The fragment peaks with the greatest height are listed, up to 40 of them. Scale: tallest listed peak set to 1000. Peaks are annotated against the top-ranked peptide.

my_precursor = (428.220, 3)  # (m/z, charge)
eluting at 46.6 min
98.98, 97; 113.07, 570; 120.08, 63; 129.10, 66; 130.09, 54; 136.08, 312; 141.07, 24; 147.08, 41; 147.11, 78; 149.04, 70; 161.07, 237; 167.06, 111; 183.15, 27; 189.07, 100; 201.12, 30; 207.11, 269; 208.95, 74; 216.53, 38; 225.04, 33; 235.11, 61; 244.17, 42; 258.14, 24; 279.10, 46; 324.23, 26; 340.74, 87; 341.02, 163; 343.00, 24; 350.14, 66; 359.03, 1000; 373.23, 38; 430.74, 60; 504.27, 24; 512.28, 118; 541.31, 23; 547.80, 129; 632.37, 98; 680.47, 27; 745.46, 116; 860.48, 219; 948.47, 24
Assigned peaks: 147.11 (y1 +K), 632.37 (y5), 745.46 (y6 +L), 373.23 (y6^2), 860.48 (y7 +D), 430.74 (y7^2), 512.28 (y8^2 +Y), 547.80 (y9^2 +A), 189.07 (b2 +GM), 129.10 (y1-H2O), 130.09 (y1-NH3), 258.14 (y2-H2O), 161.07 (a2), 350.14 (internal AYD), 136.08 (immonium Y)
Peptide matches:
1. GMAYDLSRIEK (confidence 0.99)
Mods: none | Formula: C55H91N15O18S | Calculated monoisotopic mass: 1281.6387 Da | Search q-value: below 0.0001 | Precursor neutral mass: 1281.638 Da | Order not shown by the fragments: G1-M2, S7-E10

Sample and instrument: The sample material stems from Mus musculus. Recorded for this sample: strain: NRAS-mutated mouse melanoma cells; material: cultured melanoma cells; medium: HAM F-12 with 10% fetal bovine serum; extract: anti-ARAF immunoprecipitation, on-bead tryptic digest. Proteins were cut into peptides with trypsin. MS instrument: Q Exactive HF-X | fragmentation: HCD.